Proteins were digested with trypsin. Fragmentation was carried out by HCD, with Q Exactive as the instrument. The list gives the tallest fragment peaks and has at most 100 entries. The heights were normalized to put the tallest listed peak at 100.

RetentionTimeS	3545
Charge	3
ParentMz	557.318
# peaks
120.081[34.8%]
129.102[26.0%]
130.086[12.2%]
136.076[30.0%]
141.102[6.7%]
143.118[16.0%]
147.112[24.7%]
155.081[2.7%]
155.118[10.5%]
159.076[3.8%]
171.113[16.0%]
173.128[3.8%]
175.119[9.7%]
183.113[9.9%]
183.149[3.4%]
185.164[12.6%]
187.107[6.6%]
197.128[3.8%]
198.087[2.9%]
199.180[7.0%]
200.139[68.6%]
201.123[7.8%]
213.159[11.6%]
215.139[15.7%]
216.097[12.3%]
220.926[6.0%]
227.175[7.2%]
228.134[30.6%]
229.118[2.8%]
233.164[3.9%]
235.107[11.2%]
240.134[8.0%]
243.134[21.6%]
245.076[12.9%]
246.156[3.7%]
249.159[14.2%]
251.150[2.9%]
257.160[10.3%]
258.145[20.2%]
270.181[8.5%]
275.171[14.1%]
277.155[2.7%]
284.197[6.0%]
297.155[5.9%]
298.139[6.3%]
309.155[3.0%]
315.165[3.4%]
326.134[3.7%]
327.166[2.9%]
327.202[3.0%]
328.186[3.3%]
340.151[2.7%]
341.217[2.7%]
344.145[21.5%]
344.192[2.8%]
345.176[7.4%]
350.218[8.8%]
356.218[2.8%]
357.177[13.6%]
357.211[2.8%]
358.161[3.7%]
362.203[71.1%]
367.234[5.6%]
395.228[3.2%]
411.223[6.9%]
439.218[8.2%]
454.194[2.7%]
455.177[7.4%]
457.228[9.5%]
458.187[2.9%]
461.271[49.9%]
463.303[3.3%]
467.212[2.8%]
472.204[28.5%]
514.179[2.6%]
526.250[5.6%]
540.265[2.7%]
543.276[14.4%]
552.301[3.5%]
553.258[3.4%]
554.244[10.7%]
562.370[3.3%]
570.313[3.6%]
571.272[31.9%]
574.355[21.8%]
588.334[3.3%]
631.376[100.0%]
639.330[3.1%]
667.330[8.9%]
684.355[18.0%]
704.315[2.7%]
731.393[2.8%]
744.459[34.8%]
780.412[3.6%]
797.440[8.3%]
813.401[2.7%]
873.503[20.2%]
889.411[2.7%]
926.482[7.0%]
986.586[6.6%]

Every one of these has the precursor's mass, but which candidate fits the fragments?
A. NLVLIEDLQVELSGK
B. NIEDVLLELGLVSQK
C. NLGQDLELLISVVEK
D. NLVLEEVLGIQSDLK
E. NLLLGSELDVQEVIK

Option: B; peptide: NIEDVLLELGLVSQK. Matched b and y ions stand at 5 for A, 16 for B, 2 for C, 5 for D and 3 for E.

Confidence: 0.99
Annotated peaks: 631.376 (y6); 362.203 (y3); 200.139 (a2); 461.271 (y4); 744.459 (y7); 571.272 (b5); 228.134 (b2); 472.204 (b4); 129.102 (y1-H2O); 147.112 (y1); 574.355 (y5); 243.134 (int. IE); 344.145 (int. EDV); 258.145 (y2-NH3); 873.503 (y8); 684.355 (b6); 171.113 (int. LG); 143.118 (int. LG-CO); 215.139 (int. IE-CO); 543.276 (a5); 275.171 (y2); 357.177 (b3); 245.076 (int. ED); 185.164 (int. VL-CO); 216.097 (int. SQ); 130.086 (y1-NH3); 213.159 (int. VL); 554.244 (b5-NH3); 257.160 (y2-H2O); 457.228 (int. IEDV); 667.330 (b6-NH3); 270.181 (int. GLV); 797.440 (b7); 345.176 (y3-NH3); 455.177 (b4-NH3); 227.175 (int. LL); 926.482 (b8); 199.180 (int. LL-CO); 187.107 (int. VS); 986.586 (y9); 284.197 (int. LGL); 297.155 (int. VSQ-H2O); 358.161 (int. IED); 326.134 (int. EDV-H2O); 780.412 (b7-NH3); 553.258 (b5-H2O); 315.165 (int. VSQ); 328.186 (int. DVL); 198.087 (int. SQ-H2O); 344.192 (y3-H2O); 356.218 (int. LLE); 357.211 (int. GLVS); 340.151 (b3-NH3); 454.194 (b4-H2O)